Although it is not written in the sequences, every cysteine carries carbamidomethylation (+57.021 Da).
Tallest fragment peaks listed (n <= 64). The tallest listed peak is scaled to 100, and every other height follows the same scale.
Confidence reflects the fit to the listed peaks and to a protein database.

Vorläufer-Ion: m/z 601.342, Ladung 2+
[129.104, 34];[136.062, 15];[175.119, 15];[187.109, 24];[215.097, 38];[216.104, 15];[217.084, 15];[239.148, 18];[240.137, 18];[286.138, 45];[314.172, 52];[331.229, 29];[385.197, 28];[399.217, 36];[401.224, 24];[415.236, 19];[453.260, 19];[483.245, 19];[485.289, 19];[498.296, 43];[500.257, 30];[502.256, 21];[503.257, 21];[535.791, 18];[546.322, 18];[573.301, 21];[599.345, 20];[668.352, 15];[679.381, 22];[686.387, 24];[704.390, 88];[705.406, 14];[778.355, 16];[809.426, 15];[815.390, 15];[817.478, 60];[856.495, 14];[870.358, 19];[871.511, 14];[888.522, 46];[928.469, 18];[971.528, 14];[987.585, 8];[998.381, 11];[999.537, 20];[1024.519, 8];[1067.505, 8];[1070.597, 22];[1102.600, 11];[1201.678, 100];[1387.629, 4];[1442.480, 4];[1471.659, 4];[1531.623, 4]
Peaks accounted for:
precursor	1201.678
y7	704.390
y8	817.478
b3	314.172
y9	888.522
internal DVA	286.138
b5	498.296
y3	331.229
y7-H2O	686.387
a2	187.109
b11	1070.597
b6	599.345
b10	999.537
y10-H2O^2	485.289
b11^2	535.791
y5	546.322
y11	1102.600
y10	987.585
Possible sequences:
- VDVALTGSQKAL - 0.99
Modifications: none
Calculated monoisotopic mass: 1200.6714 Da
Explained intensity: 51%
Backbone bonds with an ion: 10 of 11
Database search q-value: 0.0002
Termini: one end was not made by the enzyme

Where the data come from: The sample: organism: Physcomitrella patens. Protein cleavage by trypsin. Note that the instrument was TripleTOF 5600.